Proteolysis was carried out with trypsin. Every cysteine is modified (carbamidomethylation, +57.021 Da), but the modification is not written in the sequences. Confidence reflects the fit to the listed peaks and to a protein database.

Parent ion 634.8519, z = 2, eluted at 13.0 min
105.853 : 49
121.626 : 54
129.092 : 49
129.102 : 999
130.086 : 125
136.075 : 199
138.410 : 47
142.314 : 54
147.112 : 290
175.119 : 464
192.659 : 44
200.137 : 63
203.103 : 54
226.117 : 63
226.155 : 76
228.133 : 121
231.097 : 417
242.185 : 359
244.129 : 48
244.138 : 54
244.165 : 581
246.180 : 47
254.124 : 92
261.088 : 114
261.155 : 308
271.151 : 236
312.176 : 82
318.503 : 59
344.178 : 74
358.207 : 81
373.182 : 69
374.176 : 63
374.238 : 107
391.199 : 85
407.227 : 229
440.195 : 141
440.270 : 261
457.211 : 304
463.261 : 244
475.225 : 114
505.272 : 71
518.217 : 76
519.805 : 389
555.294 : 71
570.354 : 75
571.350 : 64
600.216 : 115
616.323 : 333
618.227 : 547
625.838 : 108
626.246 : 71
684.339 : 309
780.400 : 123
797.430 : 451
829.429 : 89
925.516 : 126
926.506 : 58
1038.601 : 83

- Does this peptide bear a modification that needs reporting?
  No modifications to list.

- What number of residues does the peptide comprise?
  10 residues.

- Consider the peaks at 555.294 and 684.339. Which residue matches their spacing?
  It works out to 129.045, which fits glutamate (E) (residue mass 129.043).

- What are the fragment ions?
  y1 +R = 175.119; y2 +H = 312.176; y3 +K = 440.270; y4 +D = 555.294; y5 +E = 684.339; y6 +L = 797.430; y7 +K = 925.516; y7++ = 463.261; y8 +L = 1038.601; y8++ = 519.805; b2 +TE = 231.097; b3 +L = 344.178; b7 = 829.429; y6-NH3 = 780.400; a2 = 203.103; precursor-H2O++ = 625.838

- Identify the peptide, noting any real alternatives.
  1. TELKLEDKHR [confident, 99%]

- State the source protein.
  Mucin-2 (MUC2, Q02817, Homo sapiens), residues 927 to 936.

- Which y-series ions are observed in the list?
  y1, y2, y3, y4, y5, y6, y7 and y8.

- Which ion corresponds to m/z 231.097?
  m/z 231.097 is due to b2, that is, the first 2 residues (TE), charge 1+.